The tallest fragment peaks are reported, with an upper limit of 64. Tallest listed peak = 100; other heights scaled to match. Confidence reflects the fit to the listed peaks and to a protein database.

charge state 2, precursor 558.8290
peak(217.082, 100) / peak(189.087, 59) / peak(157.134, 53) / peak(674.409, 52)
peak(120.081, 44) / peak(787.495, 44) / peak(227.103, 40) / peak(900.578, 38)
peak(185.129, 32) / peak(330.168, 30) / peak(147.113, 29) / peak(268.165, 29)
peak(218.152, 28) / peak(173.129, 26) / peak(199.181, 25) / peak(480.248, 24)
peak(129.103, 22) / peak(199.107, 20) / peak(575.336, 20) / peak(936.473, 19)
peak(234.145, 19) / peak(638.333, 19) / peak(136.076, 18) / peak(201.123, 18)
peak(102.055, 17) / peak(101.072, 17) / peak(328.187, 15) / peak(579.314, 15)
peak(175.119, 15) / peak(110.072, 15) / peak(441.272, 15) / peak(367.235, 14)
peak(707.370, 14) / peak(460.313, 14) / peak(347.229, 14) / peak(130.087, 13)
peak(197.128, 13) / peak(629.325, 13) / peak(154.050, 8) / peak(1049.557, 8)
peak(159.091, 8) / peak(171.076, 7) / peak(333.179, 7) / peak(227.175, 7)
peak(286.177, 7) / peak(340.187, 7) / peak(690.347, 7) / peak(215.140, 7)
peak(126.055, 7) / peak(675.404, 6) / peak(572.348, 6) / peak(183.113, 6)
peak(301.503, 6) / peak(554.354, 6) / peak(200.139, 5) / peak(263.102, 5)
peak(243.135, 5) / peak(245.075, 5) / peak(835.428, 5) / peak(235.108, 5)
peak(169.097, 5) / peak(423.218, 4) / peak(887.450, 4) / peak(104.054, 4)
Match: SELLVDLLSK (confident, 99%)
Mass error: -0.3 ppm
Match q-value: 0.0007
Protein's organism: Gallus gallus
Precursor neutral mass: 1115.643 Da
Order not shown by the fragments: S1-E2
Fragment matches:
- 217.082: b2
- 189.087: a2
- 674.409: y6
- 787.495: y7
- 900.578: y8
- 330.168: b3
- 147.113: y1
- 129.103: y1-H2O
- 575.336: y5
- 234.145: y2
- 102.055: imm E
- 328.187: int LVD
- 441.272: int LLVD
- 460.313: y4
- 347.229: y3
- 130.087: y1-NH3

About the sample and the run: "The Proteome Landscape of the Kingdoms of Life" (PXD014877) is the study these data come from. Experimental condition: organism: Gallus gallus; fraction: high-pH fraction 7. Enzyme: trypsin. MS instrument: Q Exactive | fragmentation: HCD.